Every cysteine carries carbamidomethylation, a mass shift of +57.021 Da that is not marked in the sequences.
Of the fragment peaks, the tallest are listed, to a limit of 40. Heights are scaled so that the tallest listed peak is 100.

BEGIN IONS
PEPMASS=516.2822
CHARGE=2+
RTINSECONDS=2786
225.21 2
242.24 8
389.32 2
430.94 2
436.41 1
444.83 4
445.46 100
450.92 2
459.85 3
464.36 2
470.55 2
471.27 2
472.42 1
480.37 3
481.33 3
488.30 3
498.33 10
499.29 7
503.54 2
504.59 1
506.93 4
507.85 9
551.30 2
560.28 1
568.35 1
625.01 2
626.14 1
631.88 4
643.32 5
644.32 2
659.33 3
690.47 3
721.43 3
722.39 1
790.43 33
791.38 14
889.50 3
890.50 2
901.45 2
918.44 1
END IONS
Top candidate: LQFYGLYK
Posterior probability: 99%
Calculated mass: 1030.5488 Da
Explained intensity: 27%
Cleavages seen: 4 of 7
Ion assignments: 480.37 is y4, 643.32 is y5, 790.43 is y6, 459.85 is y7 2+, 242.24 is b2, 225.21 is b2-NH3, 644.32 is y5 isotope, 791.38 is y6 isotope

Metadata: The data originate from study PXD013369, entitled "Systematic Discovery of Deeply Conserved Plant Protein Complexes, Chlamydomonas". Organism: Chlamydomonas reinhardtii. Sample conditions: run type: fraction series; material: whole cells; fraction: 50. Protein digestion was performed with trypsin. Note that fragmentation was by CID. The fragment scans are low resolution (about ±0.5 m/z).